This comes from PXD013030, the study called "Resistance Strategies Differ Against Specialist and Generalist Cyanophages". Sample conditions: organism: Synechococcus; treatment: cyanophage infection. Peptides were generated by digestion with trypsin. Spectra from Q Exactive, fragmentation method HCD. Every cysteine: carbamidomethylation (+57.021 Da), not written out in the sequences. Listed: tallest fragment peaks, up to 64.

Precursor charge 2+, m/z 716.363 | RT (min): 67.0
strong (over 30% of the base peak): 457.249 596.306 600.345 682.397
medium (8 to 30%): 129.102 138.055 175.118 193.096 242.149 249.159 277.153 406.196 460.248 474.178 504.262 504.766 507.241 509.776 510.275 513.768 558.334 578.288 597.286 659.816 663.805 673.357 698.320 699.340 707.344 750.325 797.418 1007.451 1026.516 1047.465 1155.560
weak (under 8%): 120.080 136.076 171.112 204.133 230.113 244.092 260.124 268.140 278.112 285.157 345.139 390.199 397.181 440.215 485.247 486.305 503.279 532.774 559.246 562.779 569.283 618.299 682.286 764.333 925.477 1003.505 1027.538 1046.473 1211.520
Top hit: LYETQDPKPGQR
Reliability: confident, 99%
Intensity explained: 49%; Backbone bonds with an ion: 8 of 11; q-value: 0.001
Explained peaks: 682.397 [y6], 457.249 [y4], 175.118 [y1], 750.325 [b6], 277.153 [b2], 513.768 [y9^2], 249.159 [a2], 578.288 [y10^2], 797.418 [y7], 1026.516 [y9], 707.344 [parent-H2O^2], 1155.560 [y10], 659.816 [y11^2], 406.196 [b3], 504.766 [y9-H2O^2], 474.178 [internal ETQD], 507.241 [b4], 136.076 [Imm-Y], 440.215 [y4-NH3], 925.477 [y8], 244.092 [internal QD], 569.283 [y10-H2O^2], 230.113 [internal TQ], 345.139 [internal TQD]